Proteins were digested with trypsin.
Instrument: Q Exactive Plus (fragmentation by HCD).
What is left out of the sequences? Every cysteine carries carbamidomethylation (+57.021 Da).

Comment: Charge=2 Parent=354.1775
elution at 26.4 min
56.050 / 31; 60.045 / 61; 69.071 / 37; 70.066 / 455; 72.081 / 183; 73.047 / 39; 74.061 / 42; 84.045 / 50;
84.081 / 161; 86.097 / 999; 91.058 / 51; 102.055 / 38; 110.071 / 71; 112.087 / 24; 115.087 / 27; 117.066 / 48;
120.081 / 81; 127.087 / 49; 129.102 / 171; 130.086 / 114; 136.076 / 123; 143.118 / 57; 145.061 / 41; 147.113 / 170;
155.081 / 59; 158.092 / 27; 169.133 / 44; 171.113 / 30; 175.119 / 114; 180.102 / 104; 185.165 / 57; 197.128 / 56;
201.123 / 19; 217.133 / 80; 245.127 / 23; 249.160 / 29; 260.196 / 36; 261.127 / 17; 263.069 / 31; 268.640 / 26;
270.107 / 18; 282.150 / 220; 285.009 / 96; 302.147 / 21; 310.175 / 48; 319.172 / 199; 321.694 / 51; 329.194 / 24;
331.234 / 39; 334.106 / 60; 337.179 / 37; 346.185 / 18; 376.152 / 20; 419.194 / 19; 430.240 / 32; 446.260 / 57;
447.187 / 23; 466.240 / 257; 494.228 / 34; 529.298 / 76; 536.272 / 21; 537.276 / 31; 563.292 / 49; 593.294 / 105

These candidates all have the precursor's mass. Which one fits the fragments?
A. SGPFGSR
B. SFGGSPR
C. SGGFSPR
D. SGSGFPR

Which one? A, SGPFGSR.

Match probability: 95%
Marked peaks:
| m/z | ion |
|---|---|
| 60.045 | a1 |
| 70.066 | imm P |
| 112.087 | imm R-NH3 |
| 117.066 | a2 |
| 120.081 | imm F |
| 145.061 | b2 |
| 158.092 | y1-NH3 |
| 175.119 | y1 |
| 245.127 | y2-NH3 |
| 282.150 | y5++ |
| 302.147 | y3-NH3 |
| 319.172 | y3 |
| 466.240 | y4 |
| 563.292 | y5 |